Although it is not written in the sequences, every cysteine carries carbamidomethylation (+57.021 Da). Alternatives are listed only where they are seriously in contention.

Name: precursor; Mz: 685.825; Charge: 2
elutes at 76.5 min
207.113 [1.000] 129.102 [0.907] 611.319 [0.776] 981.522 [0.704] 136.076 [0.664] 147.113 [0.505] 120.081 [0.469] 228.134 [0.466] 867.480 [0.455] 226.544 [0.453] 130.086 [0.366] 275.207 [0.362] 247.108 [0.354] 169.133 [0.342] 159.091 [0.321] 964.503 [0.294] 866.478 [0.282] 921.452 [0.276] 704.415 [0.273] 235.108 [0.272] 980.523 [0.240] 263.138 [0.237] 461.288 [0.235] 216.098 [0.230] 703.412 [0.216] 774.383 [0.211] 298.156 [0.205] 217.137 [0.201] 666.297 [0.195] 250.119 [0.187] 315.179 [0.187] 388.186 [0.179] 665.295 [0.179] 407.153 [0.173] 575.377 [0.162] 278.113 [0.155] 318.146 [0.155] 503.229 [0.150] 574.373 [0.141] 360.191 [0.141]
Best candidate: SFSQFYPGYFK
Probability correct: 99%
Competing matches: none found
Modifications: none | Molecular formula: C69H87N13O17 | Explained intensity: 42% | Bond coverage: 5 of 10 | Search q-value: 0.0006 | From protein: Methyl-accepting chemotaxis protein (Ferpe_0419, H9UAL6) | Protein positions: 77-87 | Protein's organism: Fervidobacterium pennivorans
Annotated peaks:
immonium F	120.081
y1-H2O	129.102
y1-NH3	130.086
immonium Y	136.076
y1	147.113
a2	207.113
b2	235.108
YPG internal	318.146
y5	611.319
y6	774.383
y7	921.452

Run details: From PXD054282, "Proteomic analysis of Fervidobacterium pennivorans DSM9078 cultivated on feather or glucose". The sample material stems from Fervidobacterium pennivorans DSM 9078. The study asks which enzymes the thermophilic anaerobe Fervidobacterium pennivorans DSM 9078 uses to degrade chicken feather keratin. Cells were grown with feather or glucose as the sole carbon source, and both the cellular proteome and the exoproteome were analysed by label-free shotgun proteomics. Sample conditions: strain: DSM 9078; genome: CP003260. Cleaved with trypsin. Tandem mass spectra were obtained on Orbitrap Exploris 480.